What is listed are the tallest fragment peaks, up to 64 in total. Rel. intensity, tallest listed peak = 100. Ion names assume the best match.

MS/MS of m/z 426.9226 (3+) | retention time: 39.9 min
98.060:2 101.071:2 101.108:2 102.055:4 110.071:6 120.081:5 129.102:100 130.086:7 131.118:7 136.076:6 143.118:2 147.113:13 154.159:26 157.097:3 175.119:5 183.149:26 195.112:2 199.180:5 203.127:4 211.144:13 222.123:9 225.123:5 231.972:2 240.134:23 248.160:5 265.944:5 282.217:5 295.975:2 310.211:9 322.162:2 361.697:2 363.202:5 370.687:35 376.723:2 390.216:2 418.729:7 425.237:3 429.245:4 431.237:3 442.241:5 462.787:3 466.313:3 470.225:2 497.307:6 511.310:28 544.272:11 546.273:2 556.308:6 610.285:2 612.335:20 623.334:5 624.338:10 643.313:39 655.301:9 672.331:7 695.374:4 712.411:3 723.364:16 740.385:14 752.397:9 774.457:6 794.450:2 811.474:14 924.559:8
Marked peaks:
y1-H2O	129.102
y9^2	511.310
b2-H2O	240.134
y7	811.474
y1	147.113
y8	924.559
y1-NH3	130.086
y5	556.308
y2	248.160
a1	102.055
y6	712.411
y8^2	462.787
imm K	101.108
y7-NH3	794.450
Matches:
1. EKPLVRPPNTK | 0.99
Chemical formula: C57H99N17O16 | Theoretical neutral mass: 1277.7456 Da | Precursor mass error: +0.3 ppm | Bonds covered: 7 of 10 | Species: Saccharomyces cerevisiae | Observed mass: 1277.746 Da | Order not fixed by the main ion series: E1-K2, P7-N9

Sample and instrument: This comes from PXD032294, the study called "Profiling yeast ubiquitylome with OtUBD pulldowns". Sample origin: Saccharomyces cerevisiae. Sample conditions: material: whole cell lysate, affinity pulldown eluate; medium: YPD; time: mid-exponential phase. The protease here was trypsin. Which instrument? Q Exactive.